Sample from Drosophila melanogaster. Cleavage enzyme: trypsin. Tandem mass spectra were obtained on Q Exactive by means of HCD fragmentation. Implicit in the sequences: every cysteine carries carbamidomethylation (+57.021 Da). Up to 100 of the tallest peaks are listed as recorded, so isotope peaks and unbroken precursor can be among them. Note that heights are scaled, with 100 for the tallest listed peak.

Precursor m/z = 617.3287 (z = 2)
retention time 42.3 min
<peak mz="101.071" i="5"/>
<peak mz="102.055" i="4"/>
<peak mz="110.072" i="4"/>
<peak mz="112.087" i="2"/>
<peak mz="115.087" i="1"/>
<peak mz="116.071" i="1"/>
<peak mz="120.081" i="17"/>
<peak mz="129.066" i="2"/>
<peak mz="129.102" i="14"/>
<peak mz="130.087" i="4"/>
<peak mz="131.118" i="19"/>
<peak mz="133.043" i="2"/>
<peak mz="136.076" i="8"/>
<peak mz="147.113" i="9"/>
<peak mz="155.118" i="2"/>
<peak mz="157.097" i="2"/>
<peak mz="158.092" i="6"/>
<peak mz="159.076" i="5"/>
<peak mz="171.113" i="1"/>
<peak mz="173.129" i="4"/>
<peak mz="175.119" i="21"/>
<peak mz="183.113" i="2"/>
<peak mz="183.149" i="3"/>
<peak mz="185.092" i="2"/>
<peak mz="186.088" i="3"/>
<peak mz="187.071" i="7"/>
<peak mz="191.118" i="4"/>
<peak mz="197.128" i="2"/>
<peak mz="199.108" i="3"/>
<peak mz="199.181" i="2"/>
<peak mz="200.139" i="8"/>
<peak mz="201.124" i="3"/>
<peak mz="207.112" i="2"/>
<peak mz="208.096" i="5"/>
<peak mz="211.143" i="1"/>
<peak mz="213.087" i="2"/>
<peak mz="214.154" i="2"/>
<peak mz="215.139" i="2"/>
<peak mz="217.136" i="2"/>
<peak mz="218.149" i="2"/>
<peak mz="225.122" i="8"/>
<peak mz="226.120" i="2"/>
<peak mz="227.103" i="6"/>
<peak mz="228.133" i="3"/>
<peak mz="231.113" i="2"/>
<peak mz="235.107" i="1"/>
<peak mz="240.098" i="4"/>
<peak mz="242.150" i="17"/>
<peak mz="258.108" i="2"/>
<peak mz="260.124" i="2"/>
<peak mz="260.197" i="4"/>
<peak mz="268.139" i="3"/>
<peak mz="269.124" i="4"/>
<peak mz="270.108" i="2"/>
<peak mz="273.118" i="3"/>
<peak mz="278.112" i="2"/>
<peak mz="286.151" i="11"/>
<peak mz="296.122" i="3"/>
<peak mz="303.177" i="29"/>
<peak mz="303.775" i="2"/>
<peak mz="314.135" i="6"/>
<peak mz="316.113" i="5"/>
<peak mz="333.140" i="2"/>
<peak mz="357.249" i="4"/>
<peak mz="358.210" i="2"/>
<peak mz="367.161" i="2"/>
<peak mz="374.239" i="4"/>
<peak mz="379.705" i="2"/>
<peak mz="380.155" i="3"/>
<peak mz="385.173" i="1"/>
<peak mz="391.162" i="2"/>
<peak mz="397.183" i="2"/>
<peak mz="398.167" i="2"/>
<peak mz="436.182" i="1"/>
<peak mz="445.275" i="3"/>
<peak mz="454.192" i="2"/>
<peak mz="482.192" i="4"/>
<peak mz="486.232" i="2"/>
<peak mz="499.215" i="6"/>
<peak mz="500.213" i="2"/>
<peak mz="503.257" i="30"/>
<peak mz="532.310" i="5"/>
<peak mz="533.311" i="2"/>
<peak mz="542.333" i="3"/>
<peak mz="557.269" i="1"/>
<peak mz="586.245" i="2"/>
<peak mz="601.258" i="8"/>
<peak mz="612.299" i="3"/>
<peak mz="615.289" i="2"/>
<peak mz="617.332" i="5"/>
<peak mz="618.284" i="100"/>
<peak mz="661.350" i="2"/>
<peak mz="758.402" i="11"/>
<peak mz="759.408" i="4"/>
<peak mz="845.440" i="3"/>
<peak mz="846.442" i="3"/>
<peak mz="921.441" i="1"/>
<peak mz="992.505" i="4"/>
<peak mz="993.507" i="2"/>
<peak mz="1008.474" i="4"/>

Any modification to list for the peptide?
No, none.

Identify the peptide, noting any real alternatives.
{"LQFSPESANIK": "99%"}

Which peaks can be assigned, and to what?
m/z 101.071: Q immonium
m/z 102.055: E immonium
m/z 120.081: F immonium
m/z 129.102: y1-H2O
m/z 130.087: y1-NH3
m/z 147.113: y1
m/z 214.154: a2
m/z 225.122: b2-NH3
m/z 242.150: b2
m/z 260.197: y2
m/z 273.118: int. SAN
m/z 296.122: int. SPE-H2O
m/z 314.135: int. SPE
m/z 374.239: y3
m/z 379.705: y7(2+)
m/z 385.173: int. PESA
m/z 445.275: y4
m/z 499.215: int. PESAN
m/z 500.213: int. PESAN M+1
m/z 532.310: y5
m/z 533.311: y5 M+1
m/z 612.299: int. PESANI
m/z 661.350: y6
m/z 758.402: y7
m/z 759.408: y7 M+1
m/z 845.440: y8
m/z 846.442: y8 M+1
m/z 992.505: y9
m/z 993.507: y9 M+1

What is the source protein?
Uninflatable, isoform C (uif, E1JHA6), residues 1594 to 1604.

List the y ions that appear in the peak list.
y1, y2, y3, y4, y5, y6, y7, y8 and y9.